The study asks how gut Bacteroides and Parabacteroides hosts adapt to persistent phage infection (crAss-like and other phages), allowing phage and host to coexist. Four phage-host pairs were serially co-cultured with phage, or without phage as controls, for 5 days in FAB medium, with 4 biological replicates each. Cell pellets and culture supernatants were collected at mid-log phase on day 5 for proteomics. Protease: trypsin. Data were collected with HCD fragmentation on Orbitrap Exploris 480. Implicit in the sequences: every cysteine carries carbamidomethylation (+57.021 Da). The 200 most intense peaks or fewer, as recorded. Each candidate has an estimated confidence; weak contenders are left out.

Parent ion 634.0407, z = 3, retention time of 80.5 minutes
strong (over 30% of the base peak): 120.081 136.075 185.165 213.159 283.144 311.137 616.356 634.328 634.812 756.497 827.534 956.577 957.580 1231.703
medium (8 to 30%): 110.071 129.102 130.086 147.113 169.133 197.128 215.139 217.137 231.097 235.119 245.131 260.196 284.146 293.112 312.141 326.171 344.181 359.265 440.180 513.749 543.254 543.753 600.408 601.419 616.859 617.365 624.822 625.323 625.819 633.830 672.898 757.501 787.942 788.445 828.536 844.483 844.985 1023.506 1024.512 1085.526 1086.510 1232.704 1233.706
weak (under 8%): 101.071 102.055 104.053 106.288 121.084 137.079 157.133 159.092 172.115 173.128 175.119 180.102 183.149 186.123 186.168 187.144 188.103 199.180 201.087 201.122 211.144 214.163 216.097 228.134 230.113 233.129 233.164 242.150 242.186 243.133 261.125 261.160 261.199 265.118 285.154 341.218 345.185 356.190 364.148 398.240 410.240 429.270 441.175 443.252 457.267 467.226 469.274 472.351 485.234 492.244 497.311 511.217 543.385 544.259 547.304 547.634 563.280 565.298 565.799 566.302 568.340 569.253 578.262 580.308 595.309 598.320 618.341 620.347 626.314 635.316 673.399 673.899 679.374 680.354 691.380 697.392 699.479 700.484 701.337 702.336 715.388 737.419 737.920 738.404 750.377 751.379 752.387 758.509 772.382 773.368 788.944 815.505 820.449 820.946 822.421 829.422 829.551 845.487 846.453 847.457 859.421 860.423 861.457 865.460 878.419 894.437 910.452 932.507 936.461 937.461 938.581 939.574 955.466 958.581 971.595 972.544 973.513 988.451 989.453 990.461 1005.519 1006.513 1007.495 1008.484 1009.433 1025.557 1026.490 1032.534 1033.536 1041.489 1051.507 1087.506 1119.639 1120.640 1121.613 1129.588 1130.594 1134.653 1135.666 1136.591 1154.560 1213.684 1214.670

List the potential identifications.
IVITEIPYGVNKAELIK [99%]

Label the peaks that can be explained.
102.055 = immonium E, 129.102 = y1-18, 130.086 = y1-17, 136.075 = immonium Y, 137.079 = immonium Y M+1, 147.113 = y1, 185.165 = a2, 186.168 = a2 M+1, 187.144 = y3(2+), 213.159 = b2, 214.163 = b2 M+1, 242.186 = y2-18, 260.196 = y2, 261.199 = y2 M+1, 326.171 = int ITE-18, 344.181 = int ITE, 345.185 = int ITE M+1, 443.252 = int VITE, 457.267 = int ITEI, 616.356 = y11(2+), 616.859 = y11(2+) M+1, 617.365 = y11(2+) M+2, 672.898 = y12(2+), 673.399 = y12(2+) M+1, 673.899 = y12(2+) M+2, 737.419 = y13(2+), 737.920 = y13(2+) M+1, 787.942 = y14(2+), 788.445 = y14(2+) M+1, 788.944 = y14(2+) M+2, 815.505 = y7, 844.483 = y15(2+), 844.985 = y15(2+) M+1, 845.487 = y15(2+) M+2, 971.595 = y9, 1134.653 = y10, 1135.666 = y10 M+1, 1213.684 = y11-18, 1214.670 = y11-17, 1231.703 = y11, 1232.704 = y11 M+1, 1233.706 = y11 M+2
Further peaks fit a co-eluting peptide: FYEAGVGAIVLK [z=2] - 311.137 = b2, 359.265 = y3, 440.180 = b3, 472.351 = y4, 511.217 = b4, 543.385 = y5, 600.408 = y6, 699.479 = y7, 756.497 = y8, 827.534 = y9, 956.577 = y10, 1119.639 = y11